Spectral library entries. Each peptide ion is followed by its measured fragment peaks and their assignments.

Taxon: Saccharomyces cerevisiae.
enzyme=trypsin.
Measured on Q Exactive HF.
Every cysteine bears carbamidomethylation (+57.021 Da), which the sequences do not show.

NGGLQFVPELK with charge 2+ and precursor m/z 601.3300
Masse 84.081 Int. 21 "immonium K-NH3"
Masse 86.097 Int. 88 "immonium L/I"
Masse 101.071 Int. 12 "immonium Q"
Masse 120.081 Int. 18 "immonium F"
Masse 127.050 Int. 6
Masse 129.102 Int. 48 "y1-H2O"
Masse 143.118 Int. 10 "int. GL-CO"
Masse 147.113 Int. 23 "y1"
Masse 155.045 Int. 10 "b2-NH3"
Masse 171.112 Int. 6 "int. GL"
Masse 172.071 Int. 67 "b2"
Masse 175.119 Int. 8
Masse 183.113 Int. 9
Masse 197.129 Int. 5 "int. VP"
Masse 199.107 Int. 16 "int. PE-CO"
Masse 204.134 Int. 7
Masse 212.066 Int. 17 "b3-NH3"
Masse 215.139 Int. 5
Masse 216.098 Int. 6
Masse 227.102 Int. 69 "int. PE"
Masse 242.186 Int. 12 "y2-H2O"
Masse 260.197 Int. 53 "y2"
Masse 276.134 Int. 8 "int. QF"
Masse 297.155 Int. 10
Masse 315.166 Int. 6
Masse 340.186 Int. 28 "int. PEL"
Masse 357.176 Int. 7
Masse 366.176 Int. 7
Masse 371.229 Int. 11 "y3-H2O"
Masse 374.171 Int. 6
Masse 389.240 Int. 5 "y3"
Masse 450.269 Int. 6
Masse 486.292 Int. 100 "y4"
Masse 489.278 Int. 9
Masse 585.362 Int. 9 "y5"
Masse 620.322 Int. 8
Masse 717.389 Int. 11
Masse 732.427 Int. 7 "y6"
Masse 843.460 Int. 7 "y7-NH3"
Masse 1189.623 Int. 9
Reliability: near certain, 99%

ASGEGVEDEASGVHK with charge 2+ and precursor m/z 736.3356
Masse 103.296 Int. 16
Masse 108.277 Int. 16
Masse 110.072 Int. 96 "immonium H"
Masse 120.081 Int. 16
Masse 129.102 Int. 63 "y1-H2O"
Masse 141.065 Int. 16 "b2-H2O"
Masse 147.113 Int. 23 "y1"
Masse 156.077 Int. 16
Masse 159.076 Int. 32 "b2"
Masse 180.737 Int. 18
Masse 187.071 Int. 68 "int. GE"
Masse 198.087 Int. 35 "b3-H2O"
Masse 213.922 Int. 100
Masse 218.150 Int. 35
Masse 244.093 Int. 27 "int. GEG"
Masse 266.161 Int. 28 "y2-H2O"
Masse 282.107 Int. 28
Masse 284.171 Int. 61 "y2"
Masse 331.127 Int. 15 "int. SGEG"
Masse 355.160 Int. 24
Masse 422.240 Int. 29
Masse 509.273 Int. 71
Masse 527.297 Int. 25 "y5"
Masse 539.038 Int. 17
Masse 603.808 Int. 16
Masse 719.374 Int. 78
Masse 727.376 Int. 20 "y7"
Masse 824.383 Int. 20 "y8-H2O"
Masse 842.397 Int. 19 "y8"
Masse 859.394 Int. 18
Masse 886.516 Int. 18
Masse 899.713 Int. 17
Masse 953.434 Int. 18 "y9-H2O"
Masse 971.444 Int. 66 "y9"
Masse 1127.535 Int. 19 "y11"
Reliability: near certain, 99%

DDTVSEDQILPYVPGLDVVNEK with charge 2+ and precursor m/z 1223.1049
Masse 183.114 Int. 5
Masse 217.082 Int. 8 "int. DT"
Masse 231.060 Int. 4 "b2"
Masse 233.127 Int. 5 "int. PY-CO"
Masse 244.093 Int. 21 "int. DQ"
Masse 261.123 Int. 18 "int. PY"
Masse 296.087 Int. 6
Masse 302.786 Int. 11
Masse 314.098 Int. 39 "b3-H2O"
Masse 332.109 Int. 31 "b3"
Masse 357.177 Int. 7 "int. DQI"
Masse 360.192 Int. 5 "int. PYV"
Masse 365.182 Int. 5
Masse 383.192 Int. 36 "int. PGLD"
Masse 390.198 Int. 7 "y3"
Masse 410.209 Int. 5
Masse 413.167 Int. 10 "b4-H2O"
Masse 429.015 Int. 5
Masse 431.177 Int. 8 "b4"
Masse 454.266 Int. 7
Masse 460.167 Int. 9 "int. SEDQ"
Masse 482.261 Int. 26 "int. PGLDV"
Masse 489.267 Int. 24 "y4"
Masse 512.163 Int. 6
Masse 553.335 Int. 7
Masse 559.158 Int. 5
Masse 581.329 Int. 18 "int. PGLDVV"
Masse 588.335 Int. 17 "y5"
Masse 668.323 Int. 5
Masse 734.970 Int. 4
Masse 824.416 Int. 18
Masse 890.339 Int. 6 "b8"
Masse 953.493 Int. 10 "y9-NH3"
Masse 970.521 Int. 100 "y9"
Masse 976.372 Int. 5
Masse 1003.425 Int. 5 "b9"
Masse 1069.589 Int. 10 "y10"
Masse 1329.702 Int. 29 "y12"
Masse 1443.795 Int. 7
Masse 1529.072 Int. 5
Reliability: near certain, 99%